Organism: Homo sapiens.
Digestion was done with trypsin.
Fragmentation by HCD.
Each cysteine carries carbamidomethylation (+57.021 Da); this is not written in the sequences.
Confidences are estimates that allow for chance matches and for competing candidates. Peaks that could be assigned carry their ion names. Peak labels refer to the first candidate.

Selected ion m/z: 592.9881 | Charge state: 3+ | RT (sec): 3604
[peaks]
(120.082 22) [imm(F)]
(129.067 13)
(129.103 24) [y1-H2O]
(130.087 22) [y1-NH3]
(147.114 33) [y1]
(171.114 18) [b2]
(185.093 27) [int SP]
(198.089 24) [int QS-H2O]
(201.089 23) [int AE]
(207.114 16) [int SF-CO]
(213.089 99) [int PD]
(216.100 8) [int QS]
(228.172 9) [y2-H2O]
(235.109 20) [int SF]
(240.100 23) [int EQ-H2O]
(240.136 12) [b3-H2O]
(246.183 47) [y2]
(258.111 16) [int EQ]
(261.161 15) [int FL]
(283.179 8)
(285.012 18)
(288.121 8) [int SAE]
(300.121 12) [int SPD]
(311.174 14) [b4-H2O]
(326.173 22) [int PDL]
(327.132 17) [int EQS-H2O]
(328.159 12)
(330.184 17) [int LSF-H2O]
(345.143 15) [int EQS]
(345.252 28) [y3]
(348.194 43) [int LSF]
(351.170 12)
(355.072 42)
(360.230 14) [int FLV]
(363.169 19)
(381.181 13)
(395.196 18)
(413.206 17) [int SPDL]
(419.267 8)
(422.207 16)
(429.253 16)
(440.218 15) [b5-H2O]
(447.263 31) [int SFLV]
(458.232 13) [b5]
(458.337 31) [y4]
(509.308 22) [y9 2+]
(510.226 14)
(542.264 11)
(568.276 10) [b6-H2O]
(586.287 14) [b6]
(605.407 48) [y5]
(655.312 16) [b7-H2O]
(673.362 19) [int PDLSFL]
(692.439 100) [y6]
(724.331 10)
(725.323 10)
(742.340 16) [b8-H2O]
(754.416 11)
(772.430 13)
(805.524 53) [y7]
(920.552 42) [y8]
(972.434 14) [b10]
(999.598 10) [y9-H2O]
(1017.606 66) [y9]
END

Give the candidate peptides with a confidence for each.
1) LGSAEQSSPDLSFLVVK: 99%